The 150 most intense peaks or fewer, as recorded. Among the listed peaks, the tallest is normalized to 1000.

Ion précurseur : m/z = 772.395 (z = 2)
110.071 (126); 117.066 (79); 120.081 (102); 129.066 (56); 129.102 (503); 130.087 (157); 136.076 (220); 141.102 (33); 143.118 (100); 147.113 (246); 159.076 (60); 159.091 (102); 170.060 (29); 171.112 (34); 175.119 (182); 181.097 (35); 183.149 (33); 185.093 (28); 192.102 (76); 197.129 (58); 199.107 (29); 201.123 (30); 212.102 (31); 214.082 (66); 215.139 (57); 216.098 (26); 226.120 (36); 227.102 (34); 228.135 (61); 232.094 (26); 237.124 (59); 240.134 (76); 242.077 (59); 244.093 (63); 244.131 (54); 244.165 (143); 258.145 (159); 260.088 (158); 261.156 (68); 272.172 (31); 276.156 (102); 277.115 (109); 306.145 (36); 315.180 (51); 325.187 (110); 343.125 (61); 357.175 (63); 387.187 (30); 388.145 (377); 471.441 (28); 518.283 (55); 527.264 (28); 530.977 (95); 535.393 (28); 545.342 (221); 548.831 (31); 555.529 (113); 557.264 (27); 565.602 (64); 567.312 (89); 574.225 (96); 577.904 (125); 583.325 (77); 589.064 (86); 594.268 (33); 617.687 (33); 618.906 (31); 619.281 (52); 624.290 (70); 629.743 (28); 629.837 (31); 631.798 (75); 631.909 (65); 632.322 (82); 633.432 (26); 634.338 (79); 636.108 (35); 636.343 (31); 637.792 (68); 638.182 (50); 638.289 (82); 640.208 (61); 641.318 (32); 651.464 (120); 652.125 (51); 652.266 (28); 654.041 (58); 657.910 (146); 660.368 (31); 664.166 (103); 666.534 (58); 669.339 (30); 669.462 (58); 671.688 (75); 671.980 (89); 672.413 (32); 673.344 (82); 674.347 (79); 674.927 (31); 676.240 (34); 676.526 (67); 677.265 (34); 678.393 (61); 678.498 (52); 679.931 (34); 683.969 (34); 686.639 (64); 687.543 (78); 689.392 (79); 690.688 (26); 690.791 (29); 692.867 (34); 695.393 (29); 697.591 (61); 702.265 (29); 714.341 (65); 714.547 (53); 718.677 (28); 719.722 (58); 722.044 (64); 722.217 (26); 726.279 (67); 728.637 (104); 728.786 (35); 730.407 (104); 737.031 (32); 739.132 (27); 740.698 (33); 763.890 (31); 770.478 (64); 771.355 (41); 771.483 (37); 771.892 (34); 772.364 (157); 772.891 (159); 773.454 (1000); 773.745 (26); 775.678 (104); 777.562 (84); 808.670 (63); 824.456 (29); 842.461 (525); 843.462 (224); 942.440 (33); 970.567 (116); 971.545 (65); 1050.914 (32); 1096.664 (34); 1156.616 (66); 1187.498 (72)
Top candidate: (+57.02)-SDQWKPLNLEEK
Estimated probability: 75%
Neutral mass: 1542.775 Da
Peak assignments: 117.07 = a1+, 129.10 = y1-H2O+, 130.09 = y1-NH3+, 147.11 = y1+, 159.09 = W immonium, 232.09 = a2+, 242.08 = b2-H2O+, 258.15 = y2-H2O+, 260.09 = b2+, 276.16 = y2+, 325.19 = int(PLN), 357.18 = int(NLE), 387.19 = y3-H2O+, 388.15 = b3+, 518.28 = y4+, 567.31 = int(PLNLE), 574.23 = b4+, 632.32 = y5+, 634.34 = y10-NH3++, 824.46 = y7-H2O+, 842.46 = y7+, 843.46 = y7+ isotope, 970.57 = y8+

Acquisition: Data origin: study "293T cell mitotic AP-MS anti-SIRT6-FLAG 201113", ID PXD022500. The sample under study is from Homo sapiens. Recorded for this sample: strain: HEK293T; material: cells; treatment: paclitaxel (mitotic arrest); time: mitosis; medium: DMEM with 10% fetal bovine serum; extract: anti-FLAG immunoprecipitation, in-gel digest. Digestion of the proteins employed trypsin. Fragmentation was carried out by HCD, with Q Exactive HF as the instrument.